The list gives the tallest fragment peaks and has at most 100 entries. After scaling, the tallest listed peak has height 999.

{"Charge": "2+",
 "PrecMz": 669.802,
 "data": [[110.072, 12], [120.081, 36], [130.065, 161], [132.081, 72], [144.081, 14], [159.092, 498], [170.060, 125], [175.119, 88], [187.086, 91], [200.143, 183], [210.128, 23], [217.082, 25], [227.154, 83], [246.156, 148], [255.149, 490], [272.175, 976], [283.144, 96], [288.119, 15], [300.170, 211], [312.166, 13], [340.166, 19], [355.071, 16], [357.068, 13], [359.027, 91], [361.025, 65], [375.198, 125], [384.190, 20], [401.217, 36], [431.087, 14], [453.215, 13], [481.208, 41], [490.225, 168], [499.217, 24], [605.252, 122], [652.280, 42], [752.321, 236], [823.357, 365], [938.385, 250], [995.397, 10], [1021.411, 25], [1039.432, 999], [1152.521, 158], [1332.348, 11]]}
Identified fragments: y1+ +R at 175.119; y2+ +A at 246.156; y3+ +E at 375.198; y4+ +D at 490.225; y5+ +D at 605.252; y6+ +F at 752.321; y7+ +A at 823.357; y8+ +D at 938.385; y9+ +T at 1039.432; y10+ +L at 1152.521; b2+ +WL at 300.170; b3+ +T at 401.217; a2+ at 272.175; internal TD at 217.082; internal TDA at 288.119; Imm-F at 120.081; Imm-W at 159.092
Assignment: WLTDAFDDEAR (confidence 99%)
PTMs: none | Elemental formula: C59H83N15O21 | Calculated mass: 1337.5888 Da | Explained intensity: 72% | Backbone bonds with an ion: 10 of 10 | Order not fixed by the main ion series: none

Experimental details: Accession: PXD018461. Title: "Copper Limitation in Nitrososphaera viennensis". Derived from Nitrososphaera viennensis EN76. Recorded for this sample: strain: EN76; material: cells; treatment: copper limitation (TETA chelator); time: 13 days; extract: TRIzol protein extract. The peptides come from proteins digested with trypsin. Run on Q Exactive Plus. Note that fragments of known charge are reported as if singly charged.